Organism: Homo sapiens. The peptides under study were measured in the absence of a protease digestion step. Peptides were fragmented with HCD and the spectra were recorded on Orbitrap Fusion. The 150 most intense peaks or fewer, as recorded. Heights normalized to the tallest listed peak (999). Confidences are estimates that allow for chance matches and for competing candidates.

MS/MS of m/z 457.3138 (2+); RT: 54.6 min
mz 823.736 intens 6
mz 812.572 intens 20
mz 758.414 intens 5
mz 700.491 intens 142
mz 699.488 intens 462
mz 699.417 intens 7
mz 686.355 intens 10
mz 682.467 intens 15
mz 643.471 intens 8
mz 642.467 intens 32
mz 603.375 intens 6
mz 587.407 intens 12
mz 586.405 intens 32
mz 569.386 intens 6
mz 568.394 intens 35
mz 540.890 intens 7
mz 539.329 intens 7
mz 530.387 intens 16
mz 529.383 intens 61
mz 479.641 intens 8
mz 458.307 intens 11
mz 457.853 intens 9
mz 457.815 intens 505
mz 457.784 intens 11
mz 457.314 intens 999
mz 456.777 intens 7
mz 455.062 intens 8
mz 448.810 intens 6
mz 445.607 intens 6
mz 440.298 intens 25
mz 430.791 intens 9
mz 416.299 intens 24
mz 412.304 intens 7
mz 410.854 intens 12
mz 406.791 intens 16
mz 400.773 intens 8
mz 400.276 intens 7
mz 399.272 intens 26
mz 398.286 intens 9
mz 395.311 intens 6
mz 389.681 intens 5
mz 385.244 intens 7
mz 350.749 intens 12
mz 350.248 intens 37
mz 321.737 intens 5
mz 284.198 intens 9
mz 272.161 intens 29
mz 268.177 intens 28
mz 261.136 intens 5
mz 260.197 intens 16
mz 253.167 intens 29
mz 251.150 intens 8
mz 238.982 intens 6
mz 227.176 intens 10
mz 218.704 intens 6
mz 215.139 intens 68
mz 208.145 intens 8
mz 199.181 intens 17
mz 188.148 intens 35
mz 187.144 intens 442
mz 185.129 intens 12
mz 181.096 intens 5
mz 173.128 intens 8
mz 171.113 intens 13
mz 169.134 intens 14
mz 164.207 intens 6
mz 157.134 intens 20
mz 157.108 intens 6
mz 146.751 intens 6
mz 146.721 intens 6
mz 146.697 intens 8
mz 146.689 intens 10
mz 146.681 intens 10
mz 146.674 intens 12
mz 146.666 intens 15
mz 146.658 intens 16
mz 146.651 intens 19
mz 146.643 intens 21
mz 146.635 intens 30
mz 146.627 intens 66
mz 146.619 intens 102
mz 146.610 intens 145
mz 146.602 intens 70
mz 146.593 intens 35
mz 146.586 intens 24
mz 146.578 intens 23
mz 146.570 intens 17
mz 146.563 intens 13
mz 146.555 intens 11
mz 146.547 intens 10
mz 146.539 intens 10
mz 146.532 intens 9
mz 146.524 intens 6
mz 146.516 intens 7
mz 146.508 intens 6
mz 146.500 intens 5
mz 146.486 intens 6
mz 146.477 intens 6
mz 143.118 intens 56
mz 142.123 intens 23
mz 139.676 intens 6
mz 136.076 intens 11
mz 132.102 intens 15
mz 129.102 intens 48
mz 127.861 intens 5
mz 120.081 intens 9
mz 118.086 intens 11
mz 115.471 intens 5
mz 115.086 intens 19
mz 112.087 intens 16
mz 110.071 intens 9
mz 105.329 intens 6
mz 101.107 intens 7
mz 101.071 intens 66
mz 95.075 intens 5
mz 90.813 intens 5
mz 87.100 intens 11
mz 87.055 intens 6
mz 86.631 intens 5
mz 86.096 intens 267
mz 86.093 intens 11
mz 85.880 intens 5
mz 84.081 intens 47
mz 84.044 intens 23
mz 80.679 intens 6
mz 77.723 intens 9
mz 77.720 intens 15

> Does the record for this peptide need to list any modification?
No, none.

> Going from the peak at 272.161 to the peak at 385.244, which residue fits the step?
A difference of 113.083 is observed; it matches leucine or isoleucine (L/I), residue mass 113.084.

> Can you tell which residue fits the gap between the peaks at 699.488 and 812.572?
Measured gap 113.084 versus residue mass 113.084: a match to leucine or isoleucine (L/I).

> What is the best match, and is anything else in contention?
TLGLIRKL
Confidence: 99%

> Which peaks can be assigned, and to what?
prec++ 457.314, prec++ 13C 457.815, y6 699.488, a2 187.144, Imm-L/I 86.096, y6 13C 700.491, b2 215.139, y4 529.383, int(LG-CO) 143.118, Imm-K-NH3 84.081, y6++ 350.248, a2 13C 188.148, y5 642.467, b3 272.161, y3-NH3 399.272, int(GLIR) 440.298, y3 416.299, y7 812.572, int(LI-CO) 199.181, y2 260.197, y4 13C 530.387, Imm-R-NH3 112.087, y7++ 406.791, y6-NH3 682.467, y1 132.102, int(LG) 171.113, y6++ 13C 350.749, Imm-L/I 13C 87.100, int(LI) 227.176, int(LGL) 284.198, y3-H2O 398.286, y5 13C 643.471, y3-NH3 13C 400.276, Imm-K 101.107, b4 385.244, y5++ 321.737

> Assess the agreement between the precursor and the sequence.
By calculation the m/z is 457.3133, which means an error of +1.1 ppm.

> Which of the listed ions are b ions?
b2, b3 and b4.

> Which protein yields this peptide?
Exosome complex component RRP40 (EXOSC3, Q9NQT5), residues 203 to 210.